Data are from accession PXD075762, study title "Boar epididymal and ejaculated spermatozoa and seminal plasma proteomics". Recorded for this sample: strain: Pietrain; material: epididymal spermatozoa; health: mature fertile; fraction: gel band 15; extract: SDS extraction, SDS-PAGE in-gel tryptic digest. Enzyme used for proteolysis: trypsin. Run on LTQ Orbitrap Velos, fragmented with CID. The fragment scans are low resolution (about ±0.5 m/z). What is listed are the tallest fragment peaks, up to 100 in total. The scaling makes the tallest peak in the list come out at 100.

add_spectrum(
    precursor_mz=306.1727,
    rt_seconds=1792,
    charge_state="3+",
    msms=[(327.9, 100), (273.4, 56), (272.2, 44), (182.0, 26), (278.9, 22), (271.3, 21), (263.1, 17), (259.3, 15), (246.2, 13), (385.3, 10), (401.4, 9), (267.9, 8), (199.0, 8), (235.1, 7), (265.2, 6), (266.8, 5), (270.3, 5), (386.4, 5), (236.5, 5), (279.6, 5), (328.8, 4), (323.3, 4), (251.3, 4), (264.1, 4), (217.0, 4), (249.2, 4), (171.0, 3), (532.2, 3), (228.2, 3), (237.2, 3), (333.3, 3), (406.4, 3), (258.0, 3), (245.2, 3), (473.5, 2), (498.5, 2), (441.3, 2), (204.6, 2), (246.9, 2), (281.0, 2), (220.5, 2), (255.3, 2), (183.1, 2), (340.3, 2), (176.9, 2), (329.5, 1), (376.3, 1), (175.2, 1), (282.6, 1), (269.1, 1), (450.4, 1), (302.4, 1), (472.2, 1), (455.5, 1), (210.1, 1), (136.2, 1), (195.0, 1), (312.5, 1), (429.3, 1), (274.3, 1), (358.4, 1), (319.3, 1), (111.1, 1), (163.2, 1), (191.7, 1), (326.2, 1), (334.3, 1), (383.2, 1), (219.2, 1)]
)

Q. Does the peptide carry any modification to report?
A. Reportable modification: yes; oxidation on M2.

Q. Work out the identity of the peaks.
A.
272.2 y2
385.3 y3
271.3 y4++
327.9 y5++
401.4 y6++
267.9 y6+++
263.1 b2
532.2 b4
266.8 b4++
323.3 b5++
235.1 a2

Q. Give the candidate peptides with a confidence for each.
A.
1) DM(+15.99)LRLPR | 99%

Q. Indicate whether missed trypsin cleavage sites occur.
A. The chain stayed uncut after R4, which makes 1.

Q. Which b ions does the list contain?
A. b2, b4 and b5.